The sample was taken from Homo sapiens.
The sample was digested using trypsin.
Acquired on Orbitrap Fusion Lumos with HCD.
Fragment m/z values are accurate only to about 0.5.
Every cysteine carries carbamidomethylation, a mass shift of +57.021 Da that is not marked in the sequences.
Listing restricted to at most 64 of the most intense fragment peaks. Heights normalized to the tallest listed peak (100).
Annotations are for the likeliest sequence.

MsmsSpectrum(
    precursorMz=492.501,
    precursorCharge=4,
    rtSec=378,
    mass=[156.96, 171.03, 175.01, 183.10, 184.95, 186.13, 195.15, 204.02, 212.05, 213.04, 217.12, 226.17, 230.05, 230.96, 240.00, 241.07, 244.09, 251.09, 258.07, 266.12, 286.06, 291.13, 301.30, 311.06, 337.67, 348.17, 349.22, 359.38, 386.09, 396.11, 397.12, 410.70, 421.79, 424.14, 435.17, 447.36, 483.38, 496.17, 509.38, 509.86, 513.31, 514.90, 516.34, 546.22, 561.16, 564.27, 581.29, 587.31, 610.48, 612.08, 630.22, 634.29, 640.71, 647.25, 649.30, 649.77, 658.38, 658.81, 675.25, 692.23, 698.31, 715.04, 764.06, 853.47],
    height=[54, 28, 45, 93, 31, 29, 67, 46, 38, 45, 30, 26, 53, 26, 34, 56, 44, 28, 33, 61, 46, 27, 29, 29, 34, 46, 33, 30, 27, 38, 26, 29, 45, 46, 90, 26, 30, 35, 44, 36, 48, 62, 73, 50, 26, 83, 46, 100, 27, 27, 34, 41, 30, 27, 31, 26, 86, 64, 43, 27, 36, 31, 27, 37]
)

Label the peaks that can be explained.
{"204.02": "y2 +GK", "291.13": "y3 +S", "348.17": "y4 +G", "435.17": "y5 +S", "564.27": "y6 +E", "692.23": "y7 +Q", "410.70": "y8(2+) +K", "658.38": "y12(2+)", "715.04": "y13(2+) +L", "258.07": "b2 +QE", "311.06": "b3-H2O", "230.05": "a2"}

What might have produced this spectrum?
QEALPLHQETKQESGSGK
Conf.: very high

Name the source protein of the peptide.
Kinectin (KTN1, Q86UP2), residues 191 to 208.

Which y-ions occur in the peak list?
y2, y3, y4, y5, y6, y7, y8, y12 and y13.

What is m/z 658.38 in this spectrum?
The signal at m/z 658.38 corresponds to y12(2+), namely the last 12 residues (HQETKQESGSGK), charge 2+.

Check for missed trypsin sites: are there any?
Count: 1. Location: after K11.